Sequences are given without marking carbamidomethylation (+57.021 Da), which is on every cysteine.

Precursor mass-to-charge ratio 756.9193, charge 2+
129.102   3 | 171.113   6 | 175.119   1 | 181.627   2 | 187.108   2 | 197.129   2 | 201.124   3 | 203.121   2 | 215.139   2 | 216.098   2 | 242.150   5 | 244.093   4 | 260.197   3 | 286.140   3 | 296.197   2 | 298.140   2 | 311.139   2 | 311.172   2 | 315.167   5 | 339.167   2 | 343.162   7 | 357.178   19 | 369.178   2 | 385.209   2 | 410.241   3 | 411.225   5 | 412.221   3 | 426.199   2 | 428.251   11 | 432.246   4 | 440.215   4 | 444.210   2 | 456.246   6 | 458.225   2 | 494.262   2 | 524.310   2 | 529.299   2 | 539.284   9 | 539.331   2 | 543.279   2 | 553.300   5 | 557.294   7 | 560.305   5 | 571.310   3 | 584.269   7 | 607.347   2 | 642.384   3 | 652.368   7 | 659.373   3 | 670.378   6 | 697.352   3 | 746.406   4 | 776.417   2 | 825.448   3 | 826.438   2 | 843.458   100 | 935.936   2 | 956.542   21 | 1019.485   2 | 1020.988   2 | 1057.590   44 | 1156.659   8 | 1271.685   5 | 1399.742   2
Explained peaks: y8+ 843.46, y10+ 1057.59, y9+ 956.54, b4+ 357.18, a5+ 428.25, b6-H2O+ 539.28, y11+ 1156.66, b6+ 557.29, int GADV 343.16, b7-H2O+ 652.37, int PSVQGD 584.27, b2+ 171.11, b5+ 456.25, b7+ 670.38, y12+ 1271.69, y5+ 560.31, int SVQ 315.17, b3+ 242.15, y4+ 432.25, int GAD 244.09, y7+ 746.41, y8-H2O+ 825.45, y2+ 260.20, a7+ 642.38, int VT 201.12, y1-H2O+ 129.10, int ADV 286.14, y6+ 659.37, int PSVQ 412.22, int TL-H2O 197.13, y10++ 529.30, y14+ 1399.74, y8-NH3+ 826.44, b4-H2O+ 339.17, int SV 187.11, y5-NH3+ 543.28, int TL 215.14
Peptide call: LGADVTLPSVQGDLK
ID confidence: 99%
Runners-up: none
PTMs: none
Molecular formula: C66H113N17O23
Matched intensity: 85%
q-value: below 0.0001
Source protein: Protein AHNAK2 isoform X2 (Ahnak2, A0A9J7FZR3)
Protein's organism: Cricetulus griseus
Order not fixed by the main ion series: G12-D13, L14-K15

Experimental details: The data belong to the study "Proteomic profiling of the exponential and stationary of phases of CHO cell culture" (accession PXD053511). The specimen is from Cricetulus griseus. A non-antibody-producing CHO-K1GS cell line was grown in shake flasks to compare the proteome of exponential and stationary growth phases. Cells were harvested at 96 h (exponential, n = 4 flasks) and at 168 h (stationary, n = 4 flasks) after seeding. Peptides were generated by digestion with trypsin. Data were collected with HCD fragmentation on Orbitrap Eclipse.